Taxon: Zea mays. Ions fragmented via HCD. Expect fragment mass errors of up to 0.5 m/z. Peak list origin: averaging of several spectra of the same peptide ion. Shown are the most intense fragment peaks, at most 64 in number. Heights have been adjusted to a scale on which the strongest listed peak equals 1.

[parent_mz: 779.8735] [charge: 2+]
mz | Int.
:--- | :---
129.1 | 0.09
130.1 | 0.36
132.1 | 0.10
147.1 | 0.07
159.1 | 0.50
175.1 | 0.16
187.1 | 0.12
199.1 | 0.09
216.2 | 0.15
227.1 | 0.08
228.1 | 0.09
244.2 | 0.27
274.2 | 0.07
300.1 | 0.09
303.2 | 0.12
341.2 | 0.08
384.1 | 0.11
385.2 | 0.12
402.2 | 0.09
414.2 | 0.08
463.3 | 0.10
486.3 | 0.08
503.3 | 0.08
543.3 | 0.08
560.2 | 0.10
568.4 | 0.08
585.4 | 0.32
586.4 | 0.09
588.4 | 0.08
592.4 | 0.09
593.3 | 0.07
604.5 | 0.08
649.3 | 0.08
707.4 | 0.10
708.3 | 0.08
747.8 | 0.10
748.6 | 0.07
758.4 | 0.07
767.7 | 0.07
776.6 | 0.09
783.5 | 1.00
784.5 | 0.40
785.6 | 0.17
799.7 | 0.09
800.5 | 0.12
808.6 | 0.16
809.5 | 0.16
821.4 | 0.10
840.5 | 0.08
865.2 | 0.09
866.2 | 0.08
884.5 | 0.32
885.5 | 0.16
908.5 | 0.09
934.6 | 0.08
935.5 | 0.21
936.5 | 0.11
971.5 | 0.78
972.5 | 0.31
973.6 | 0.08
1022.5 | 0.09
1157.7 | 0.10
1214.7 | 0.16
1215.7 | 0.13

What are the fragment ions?
y1: 175.1
y2: 303.2
y5: 585.4
y7: 783.5
y8: 884.5
y9: 971.5
y9++: 486.3
y10: 1157.7
y11: 1214.7
b2: 244.2
b4: 402.2
b5: 588.4
y5-NH3: 568.4
y12-H2O++: 649.3
b2-NH3: 227.1
b4-H2O: 384.1
b7-H2O: 758.4
a2: 216.2
a5: 560.2
imm(W): 159.1
y5 13C: 586.4
y7 13C: 784.5
y8 13C: 885.5
y9 13C: 972.5
y11 13C: 1215.7

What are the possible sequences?
GWTGWSTPTPANQR - very high, 99%